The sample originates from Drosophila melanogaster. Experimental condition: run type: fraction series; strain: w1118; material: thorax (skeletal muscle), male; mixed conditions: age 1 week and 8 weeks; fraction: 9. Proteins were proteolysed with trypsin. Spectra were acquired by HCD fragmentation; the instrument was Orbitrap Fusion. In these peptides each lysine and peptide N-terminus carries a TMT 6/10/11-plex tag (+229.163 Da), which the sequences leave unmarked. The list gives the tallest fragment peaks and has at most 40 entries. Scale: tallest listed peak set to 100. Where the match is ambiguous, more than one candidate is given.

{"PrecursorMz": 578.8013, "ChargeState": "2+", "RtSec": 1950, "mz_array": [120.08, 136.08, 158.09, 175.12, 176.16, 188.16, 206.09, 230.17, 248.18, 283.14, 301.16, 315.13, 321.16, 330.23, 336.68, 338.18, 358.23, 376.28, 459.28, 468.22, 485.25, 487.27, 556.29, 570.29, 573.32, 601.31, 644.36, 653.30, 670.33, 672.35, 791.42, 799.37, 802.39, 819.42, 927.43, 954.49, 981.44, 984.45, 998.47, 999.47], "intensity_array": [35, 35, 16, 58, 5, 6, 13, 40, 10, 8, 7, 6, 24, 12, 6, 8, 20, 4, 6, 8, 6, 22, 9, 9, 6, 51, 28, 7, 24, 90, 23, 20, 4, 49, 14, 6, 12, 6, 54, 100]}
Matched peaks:
mz,ion
175.12,y1
338.18,y2
485.25,y3
556.29,y4
670.33,y5
799.37,y6
358.23,b1
487.27,b2
601.31,b3
672.35,b4
819.42,b5
158.09,y1-NH3
321.16,y2-NH3
468.22,y3-NH3
653.30,y5-NH3
802.39,b5-NH3
330.23,a1
459.28,a2
573.32,a3
644.36,a4
791.42,a5
570.29,prec-NH3++
315.13,internal ENA
120.08,immonium F
136.08,immonium Y
230.17,cleaved tag
Interpretation: QENAFYR, high
PTMs: only the fixed ones
Theoretical neutral mass: 1155.5876 Da
Mass error: +0.4 ppm
Bonds covered: 6 of 6
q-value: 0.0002
Protein match: Replication protein A 70 kDa DNA-binding subunit (RPA1, Q24492)
Residues: 456-462
Observed mass: 1155.588 Da
Order taken from the database: none